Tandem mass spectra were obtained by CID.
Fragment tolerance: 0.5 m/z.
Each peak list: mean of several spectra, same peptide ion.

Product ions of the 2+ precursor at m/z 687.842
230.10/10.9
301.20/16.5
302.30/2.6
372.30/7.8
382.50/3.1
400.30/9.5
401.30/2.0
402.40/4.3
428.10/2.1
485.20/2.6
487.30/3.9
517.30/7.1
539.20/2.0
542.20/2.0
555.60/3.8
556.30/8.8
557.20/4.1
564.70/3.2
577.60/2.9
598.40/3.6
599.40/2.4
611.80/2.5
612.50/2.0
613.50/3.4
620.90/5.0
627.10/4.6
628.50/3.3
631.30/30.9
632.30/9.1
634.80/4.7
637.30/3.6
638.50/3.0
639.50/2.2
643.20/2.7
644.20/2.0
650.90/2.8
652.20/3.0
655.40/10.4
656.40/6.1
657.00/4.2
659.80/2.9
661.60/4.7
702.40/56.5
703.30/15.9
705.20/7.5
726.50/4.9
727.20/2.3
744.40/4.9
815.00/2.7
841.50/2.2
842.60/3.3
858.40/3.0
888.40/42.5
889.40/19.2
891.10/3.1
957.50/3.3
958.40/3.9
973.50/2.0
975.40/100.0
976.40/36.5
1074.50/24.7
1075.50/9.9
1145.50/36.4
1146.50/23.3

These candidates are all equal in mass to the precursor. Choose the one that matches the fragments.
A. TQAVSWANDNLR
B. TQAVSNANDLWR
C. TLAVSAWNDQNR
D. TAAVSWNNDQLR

A (TQAVSWANDNLR). Matching b and y ions: 16 for A, 10 for B, 2 for C and 1 for D.

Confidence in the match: 0.99
Fragment annotation: 975.40 (y8), 702.40 (y6), 888.40 (y7), 976.40 (y8 M+1), 1145.50 (y10), 631.30 (y5), 1074.50 (y9), 1146.50 (y10 M+1), 889.40 (y7 M+1), 301.20 (b3), 703.30 (y6 M+1), 230.10 (b2), 655.40 (b6-H2O), 1075.50 (y9 M+1), 400.30 (b4), 632.30 (y5 M+1), 372.30 (a4), 517.30 (y4), 744.40 (b7), 487.30 (b5), 958.40 (y8-NH3), 637.30 (y11^2), 957.50 (y8-H2O), 858.40 (b8), 401.30 (b4 M+1), 973.50 (b9)